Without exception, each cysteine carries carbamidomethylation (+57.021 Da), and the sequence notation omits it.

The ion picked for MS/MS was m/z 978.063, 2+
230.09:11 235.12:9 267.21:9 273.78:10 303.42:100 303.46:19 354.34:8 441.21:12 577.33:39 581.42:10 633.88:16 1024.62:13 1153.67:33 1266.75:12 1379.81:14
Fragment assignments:
1024.62 b9
1153.67 b10 +E
577.33 b10++
1266.75 b11 +I
633.88 b11++
1379.81 b12 +I
Sequence: QAVITRELIEIISGAAALS, 0.60

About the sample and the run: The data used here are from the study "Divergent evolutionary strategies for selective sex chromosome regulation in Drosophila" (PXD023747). The biological source of the sample is Drosophila virilis. Sample conditions: treatment: FLAG pull-down of MSL2vir-FLAG; extract: anti-FLAG affinity purification, on-bead tryptic digest. The sample was digested using trypsin. The peptide ions were fragmented by HCD; the mass spectrometer was Q Exactive HF.